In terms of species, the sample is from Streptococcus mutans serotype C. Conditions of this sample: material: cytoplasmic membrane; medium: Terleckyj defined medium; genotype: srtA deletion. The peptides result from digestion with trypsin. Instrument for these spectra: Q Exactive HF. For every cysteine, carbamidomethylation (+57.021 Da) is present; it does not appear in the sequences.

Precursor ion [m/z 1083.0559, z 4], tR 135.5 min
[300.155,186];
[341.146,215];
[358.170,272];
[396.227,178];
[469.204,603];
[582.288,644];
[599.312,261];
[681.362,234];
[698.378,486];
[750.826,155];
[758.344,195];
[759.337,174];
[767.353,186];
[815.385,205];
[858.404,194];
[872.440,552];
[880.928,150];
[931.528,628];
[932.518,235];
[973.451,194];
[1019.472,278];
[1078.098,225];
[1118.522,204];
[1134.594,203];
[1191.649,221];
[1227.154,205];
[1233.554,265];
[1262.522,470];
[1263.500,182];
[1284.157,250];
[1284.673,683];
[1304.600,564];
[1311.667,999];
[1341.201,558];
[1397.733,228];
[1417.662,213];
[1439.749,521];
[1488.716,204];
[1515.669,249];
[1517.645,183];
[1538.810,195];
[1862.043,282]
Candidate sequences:
1) QTGAQIVCDFEGQTLLDALDYQPLLVKPNNHELEAIFK with an M+1 precursor (tentative, 40%)
2) QTGAQIVCDFEGQTLLDALDYQ(deam)PLLVKPNNHELEAIFK (doubtful, 35%)
The 1 Da shift has two readings: isotope or deamidation.
Peak identities under the best match: int LDA 300.155; b4-17 341.146; b4 358.170; b5-17 469.204; b6-17 582.288; b6 599.312; b7-17 681.362; b7 698.378; b8 858.404; y16^2 931.528; b9 973.451; y19^2 1134.594; y22^2 1284.157; y11 1311.667; y12 1439.749; b14-18 1517.645; y13 1538.810; y16 1862.043